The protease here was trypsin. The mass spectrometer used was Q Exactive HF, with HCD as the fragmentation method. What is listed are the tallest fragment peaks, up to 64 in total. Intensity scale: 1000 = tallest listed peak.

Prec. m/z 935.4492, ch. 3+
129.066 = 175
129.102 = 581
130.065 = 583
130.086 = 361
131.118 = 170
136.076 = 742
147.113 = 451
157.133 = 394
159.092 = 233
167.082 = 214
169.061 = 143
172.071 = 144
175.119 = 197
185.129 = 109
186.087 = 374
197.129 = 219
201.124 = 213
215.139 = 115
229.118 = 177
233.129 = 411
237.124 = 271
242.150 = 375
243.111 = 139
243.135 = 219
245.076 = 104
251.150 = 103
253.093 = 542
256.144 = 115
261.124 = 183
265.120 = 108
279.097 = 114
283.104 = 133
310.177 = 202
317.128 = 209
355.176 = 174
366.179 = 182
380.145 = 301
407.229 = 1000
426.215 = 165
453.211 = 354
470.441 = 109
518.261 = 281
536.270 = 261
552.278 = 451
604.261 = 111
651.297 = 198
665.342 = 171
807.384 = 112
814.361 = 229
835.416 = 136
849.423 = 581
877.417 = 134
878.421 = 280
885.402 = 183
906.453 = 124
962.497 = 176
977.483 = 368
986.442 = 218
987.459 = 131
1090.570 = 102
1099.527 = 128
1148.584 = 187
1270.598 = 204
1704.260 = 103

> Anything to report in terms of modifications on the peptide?
None to report.

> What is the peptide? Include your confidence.
1. VSIHDPWAAIQMGQGNLTAYDEPYK (99%)

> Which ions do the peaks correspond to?
y1-H2O at 129.102; y1-NH3 at 130.086; imm Y at 136.076; y1 at 147.113; imm W at 159.092; y2 at 310.177; internal QMG at 317.128; internal PWA at 355.176; internal IHD at 366.179; y3 at 407.229; internal PWAA at 426.215; internal SIHD at 453.211; y4-H2O at 518.261; y4 at 536.270; b5 at 552.278; y5 at 651.297; y6 at 814.361; b7 at 835.416; y7 at 885.402; b8 at 906.453; b9 at 977.483; y8 at 986.442; b10 at 1090.570; y9 at 1099.527; y11 at 1270.598